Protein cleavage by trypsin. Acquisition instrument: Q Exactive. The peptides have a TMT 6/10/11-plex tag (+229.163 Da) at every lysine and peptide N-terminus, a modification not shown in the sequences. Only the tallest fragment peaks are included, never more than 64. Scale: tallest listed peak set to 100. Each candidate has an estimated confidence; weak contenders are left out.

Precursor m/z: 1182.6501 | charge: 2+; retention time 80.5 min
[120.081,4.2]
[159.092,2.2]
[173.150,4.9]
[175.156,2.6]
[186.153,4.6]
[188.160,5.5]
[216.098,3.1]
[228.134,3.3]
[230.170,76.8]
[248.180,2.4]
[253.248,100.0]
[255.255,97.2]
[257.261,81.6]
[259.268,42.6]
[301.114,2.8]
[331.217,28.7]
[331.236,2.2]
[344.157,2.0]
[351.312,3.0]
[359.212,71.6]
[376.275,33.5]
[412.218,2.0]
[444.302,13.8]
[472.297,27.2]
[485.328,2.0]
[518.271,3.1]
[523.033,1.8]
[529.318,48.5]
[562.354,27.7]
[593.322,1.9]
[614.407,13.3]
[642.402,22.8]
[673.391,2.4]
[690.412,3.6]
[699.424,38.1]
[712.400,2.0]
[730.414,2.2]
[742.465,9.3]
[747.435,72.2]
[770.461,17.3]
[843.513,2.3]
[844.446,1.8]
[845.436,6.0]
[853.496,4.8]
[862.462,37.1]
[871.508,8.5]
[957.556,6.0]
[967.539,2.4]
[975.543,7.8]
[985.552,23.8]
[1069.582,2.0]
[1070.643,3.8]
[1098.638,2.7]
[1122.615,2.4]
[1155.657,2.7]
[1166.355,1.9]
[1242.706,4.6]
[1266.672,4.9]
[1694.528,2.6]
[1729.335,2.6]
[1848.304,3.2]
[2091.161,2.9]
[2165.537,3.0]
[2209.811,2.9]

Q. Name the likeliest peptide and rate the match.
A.
* EIGLGATNIGSFIN[Deamidated]GQWK (high, 99%)

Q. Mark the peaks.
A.
y1: 376.275
y2: 562.354
y3: 690.412
y4: 747.435
y5: 862.462
y6: 975.543
y7: 1122.615
y9: 1266.672
b1: 359.212
b2: 472.297
b3: 529.318
b4: 642.402
b5: 699.424
b6: 770.461
b7: 871.508
b8: 985.552
b9: 1098.638
b10: 1155.657
y3-17: 673.391
y4-17: 730.414
y5-17: 845.436
b7-18: 853.496
b8-18: 967.539
a1: 331.217
a2: 444.302
a4: 614.407
a6: 742.465
a7: 843.513
a8: 957.556
a9: 1070.643
TN internal: 216.098
NI internal: 228.134
N[Deamidated]GQ internal: 301.114
GATN internal: 344.157
immonium F: 120.081
immonium W: 159.092
tag ion: 230.170

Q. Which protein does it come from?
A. Aldehyde dehydrogenase family 7 member A1 (P25795, Pisum sativum), residues 13 to 30 (not unique: other genes encoding it, 1).

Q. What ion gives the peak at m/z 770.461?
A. The m/z 770.461 peak is b6, meaning the first 6 residues (EIGLGA), charge 1+.

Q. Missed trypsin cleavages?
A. No missed sites.